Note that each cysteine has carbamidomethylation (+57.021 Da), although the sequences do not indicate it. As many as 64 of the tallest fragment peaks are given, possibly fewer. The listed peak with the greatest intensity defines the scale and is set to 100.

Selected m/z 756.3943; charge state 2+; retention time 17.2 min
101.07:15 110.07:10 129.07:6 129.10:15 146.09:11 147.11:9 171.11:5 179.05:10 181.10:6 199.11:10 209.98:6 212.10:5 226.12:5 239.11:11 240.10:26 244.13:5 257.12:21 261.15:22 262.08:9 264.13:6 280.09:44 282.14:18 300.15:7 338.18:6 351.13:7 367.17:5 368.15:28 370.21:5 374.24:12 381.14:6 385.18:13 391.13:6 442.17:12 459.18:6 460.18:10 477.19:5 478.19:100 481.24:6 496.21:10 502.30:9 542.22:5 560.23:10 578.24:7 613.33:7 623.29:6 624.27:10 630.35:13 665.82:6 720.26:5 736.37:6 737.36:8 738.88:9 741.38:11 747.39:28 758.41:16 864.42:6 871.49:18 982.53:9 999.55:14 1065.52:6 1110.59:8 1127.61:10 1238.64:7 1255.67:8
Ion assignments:
101.07 a1
129.10 y1-H2O
147.11 y1
239.11 b2-H2O
240.10 b2-NH3
244.13 y2-NH3
257.12 b2
261.15 y2
367.17 b3-H2O
368.15 b3-NH3
370.21 internal-QQL
374.24 y3
385.18 b3
496.21 b4-NH3
502.30 y4
613.33 y5-NH3
623.29 b5-H2O
624.27 b5-NH3
630.35 y5
736.37 b6-H2O
737.36 b6-NH3
741.38 y6-NH3
747.39 precursor-H2O 2+
758.41 y6
864.42 b7-H2O
871.49 y7
982.53 y8-NH3
999.55 y8
1110.59 y9-NH3
1127.61 y9
1238.64 y10-NH3
1255.67 y10
Candidate: QQQQQLQQQINK
Confidence in the match: 0.99
Matched intensity: 51% | Backbone bonds with an ion: 10 of 11 | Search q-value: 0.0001 | Protein: Splicing factor 3B subunit 2-like isoform X1 (LOC116292718, A0A6P8HTC4) | Order not fixed by the main ion series: none

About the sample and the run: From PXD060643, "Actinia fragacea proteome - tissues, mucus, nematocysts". The origin of the sample is Actinia fragacea. Experimental condition: extract: SDT buffer protein extract, trypsin digest. The proteins underwent trypsin digestion. Setup: Q Exactive HF, HCD.